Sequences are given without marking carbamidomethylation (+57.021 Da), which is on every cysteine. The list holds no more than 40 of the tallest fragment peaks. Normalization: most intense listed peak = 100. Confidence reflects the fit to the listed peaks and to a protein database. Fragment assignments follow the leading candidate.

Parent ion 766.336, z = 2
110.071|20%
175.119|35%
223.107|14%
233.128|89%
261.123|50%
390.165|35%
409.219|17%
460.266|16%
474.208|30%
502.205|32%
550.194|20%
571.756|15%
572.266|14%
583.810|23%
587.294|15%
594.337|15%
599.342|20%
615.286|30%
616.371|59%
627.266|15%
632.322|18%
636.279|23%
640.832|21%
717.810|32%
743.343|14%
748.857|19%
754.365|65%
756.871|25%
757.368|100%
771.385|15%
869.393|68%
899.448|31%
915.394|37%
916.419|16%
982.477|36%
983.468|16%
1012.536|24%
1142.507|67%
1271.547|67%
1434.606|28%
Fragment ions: y1 = 175.119, y3 = 409.219, y5 = 594.337, y6 = 754.365, y7 = 869.393, y8 = 982.477, y9 = 1142.507, y9 2+ = 571.756, y10 = 1271.547, y10 2+ = 636.279, y11 = 1434.606, y11 2+ = 717.810, b2 = 261.123, b3 = 390.165, b4 = 550.194, a2 = 233.128
ID: PYECIDCGKSFR
ID confidence: near certain, 99%
Formula: C65H98N18O21S2
Calculated mass: 1530.6595 Da
Observed mass: 1530.657 Da
Another precursor seems to contribute: SYNHLQGDVRWR [z=2] - b4 = 502.205, b5 = 615.286, y4 = 616.371, b6 = 743.343, b8 = 915.394

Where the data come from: Conditions of this sample: run type: standard. Note that fragmentation was by HCD. Source: synthetic peptides.